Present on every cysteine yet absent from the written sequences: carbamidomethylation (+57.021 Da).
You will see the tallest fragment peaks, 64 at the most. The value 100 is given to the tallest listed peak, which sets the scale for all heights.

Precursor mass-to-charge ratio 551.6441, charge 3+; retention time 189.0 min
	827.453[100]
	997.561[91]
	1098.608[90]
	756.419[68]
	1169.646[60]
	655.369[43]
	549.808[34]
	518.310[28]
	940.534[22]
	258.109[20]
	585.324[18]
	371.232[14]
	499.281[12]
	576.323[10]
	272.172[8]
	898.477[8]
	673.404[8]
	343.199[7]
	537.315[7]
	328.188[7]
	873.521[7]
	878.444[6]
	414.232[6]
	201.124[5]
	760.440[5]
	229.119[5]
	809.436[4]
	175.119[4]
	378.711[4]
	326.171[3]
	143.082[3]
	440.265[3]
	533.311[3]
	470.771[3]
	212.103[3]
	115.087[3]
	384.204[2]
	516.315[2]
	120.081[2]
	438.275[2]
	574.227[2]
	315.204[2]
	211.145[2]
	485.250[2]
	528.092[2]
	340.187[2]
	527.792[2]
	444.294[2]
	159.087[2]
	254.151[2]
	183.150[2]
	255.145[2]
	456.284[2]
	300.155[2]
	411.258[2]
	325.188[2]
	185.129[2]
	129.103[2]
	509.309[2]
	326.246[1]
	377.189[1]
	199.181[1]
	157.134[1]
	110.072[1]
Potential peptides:
1) AADLLATGLATHFVPR (99%)
Bonds covered: 12 of 15
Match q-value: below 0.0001
Fragment assignments:
	827.453[100] = y7
	997.561[91] = y9
	1098.608[90] = y10
	756.419[68] = y6
	1169.646[60] = y11
	655.369[43] = y5
	549.808[34] = y10++
	518.310[28] = y4
	940.534[22] = y8
	258.109[20] = b3
	585.324[18] = y11++
	371.232[14] = unassigned
	499.281[12] = y9++
	576.323[10] = y11-H2O++
	272.172[8] = y2
	898.477[8] = unassigned
	673.404[8] = unassigned
	343.199[7] = int. LATG
	537.315[7] = unassigned
	328.188[7] = y5++
	873.521[7] = unassigned
	878.444[6] = unassigned
	414.232[6] = y7++
	201.124[5] = int. DL-CO
	760.440[5] = unassigned
	229.119[5] = int. DL
	809.436[4] = y7-H2O
	175.119[4] = y1
	378.711[4] = y6++
	326.171[3] = unassigned
	143.082[3] = b2
	440.265[3] = unassigned
	533.311[3] = unassigned
	470.771[3] = y8++
	212.103[3] = unassigned
	115.087[3] = a2
	384.204[2] = int. HFV
	516.315[2] = unassigned
	120.081[2] = Imm-F
	438.275[2] = unassigned
	574.227[2] = unassigned
	315.204[2] = unassigned
	211.145[2] = unassigned
	485.250[2] = int. THFV
	528.092[2] = unassigned
	340.187[2] = unassigned
	527.792[2] = unassigned
	444.294[2] = unassigned
	159.087[2] = unassigned
	254.151[2] = unassigned
	183.150[2] = unassigned
	255.145[2] = y2-NH3
	456.284[2] = unassigned
	300.155[2] = int. ADL
	411.258[2] = unassigned
	325.188[2] = unassigned
	185.129[2] = int. LA
	129.103[2] = unassigned
	509.309[2] = unassigned
	326.246[1] = unassigned
	377.189[1] = unassigned
	199.181[1] = unassigned
	157.134[1] = int. LA-CO
	110.072[1] = Imm-H

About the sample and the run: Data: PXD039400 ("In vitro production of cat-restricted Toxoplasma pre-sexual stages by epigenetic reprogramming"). Species in the dataset: Homo sapiens and Toxoplasma gondii RH. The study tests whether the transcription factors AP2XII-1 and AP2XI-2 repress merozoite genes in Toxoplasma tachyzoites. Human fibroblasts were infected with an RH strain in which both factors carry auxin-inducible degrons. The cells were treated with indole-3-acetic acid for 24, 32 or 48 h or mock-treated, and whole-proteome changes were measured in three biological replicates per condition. Conditions of this sample: strain: RH AP2XII-1 mAID / AP2XI-2 mAID; material: infected human foreskin fibroblast cells; genotype: AP2XII-1 and AP2XI-2 conditional double knockdown (auxin-inducible degron); treatment: indole-3-acetic acid (AP2 depletion); time: 48 h; medium: DMEM with 10% fetal bovine serum. Proteolysis was carried out with trypsin. MS instrument: Q Exactive HF.